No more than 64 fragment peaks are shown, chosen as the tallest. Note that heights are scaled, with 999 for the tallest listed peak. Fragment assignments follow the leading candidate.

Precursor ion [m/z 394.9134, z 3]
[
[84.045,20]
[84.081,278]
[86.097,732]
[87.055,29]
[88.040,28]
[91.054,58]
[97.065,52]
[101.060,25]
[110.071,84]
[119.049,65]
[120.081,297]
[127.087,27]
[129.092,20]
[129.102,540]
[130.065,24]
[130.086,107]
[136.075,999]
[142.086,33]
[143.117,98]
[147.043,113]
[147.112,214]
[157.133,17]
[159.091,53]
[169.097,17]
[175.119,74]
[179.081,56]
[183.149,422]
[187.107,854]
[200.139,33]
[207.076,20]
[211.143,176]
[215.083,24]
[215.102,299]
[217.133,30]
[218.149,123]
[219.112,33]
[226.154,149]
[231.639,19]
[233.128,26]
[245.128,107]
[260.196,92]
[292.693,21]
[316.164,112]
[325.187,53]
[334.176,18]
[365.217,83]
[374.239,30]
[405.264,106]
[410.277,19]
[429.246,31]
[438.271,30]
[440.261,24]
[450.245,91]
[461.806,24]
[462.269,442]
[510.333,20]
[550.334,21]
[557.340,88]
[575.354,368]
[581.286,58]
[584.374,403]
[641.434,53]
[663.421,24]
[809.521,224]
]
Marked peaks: 147.112 = y(1), 260.196 = y(2), 374.239 = y(3), 584.374 = y(5), 292.693 = y(5) 2+, 809.521 = y(7), 405.264 = y(7) 2+, 461.806 = y(8) 2+, 510.333 = y(9) 2+, 462.269 = b(8) 2+, 129.102 = y(1)-H2O, 130.086 = y(1)-NH3, 233.128 = a(2), 325.187 = internal-PIN, 438.271 = internal-PINL, 550.334 = internal-PKPIN, 663.421 = internal-PKPINL, 84.081 = Imm-K-NH3, 86.097 = Imm-L/I, 87.055 = Imm-N, 136.075 = Imm-Y
Top hit: YPLPKPINLK
Confidence in the match: 0.99
Lower-ranked matches: none close
Mods: none
Chemical formula: C58H95N13O13
Calculated monoisotopic mass: 1181.7172 Da
Error: +1.0 ppm
Intensity explained: 50%
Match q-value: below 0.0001
Protein's organism: Saccharomyces cerevisiae
Stretches of unproven order: P4-K5, P6-I7

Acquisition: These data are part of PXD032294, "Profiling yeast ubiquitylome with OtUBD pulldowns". The biological source of the sample is Saccharomyces cerevisiae. Conditions of this sample: material: whole cell lysate, affinity pulldown eluate; medium: YPD; time: mid-exponential phase. The digestion used trypsin. The measurements were made on Q Exactive.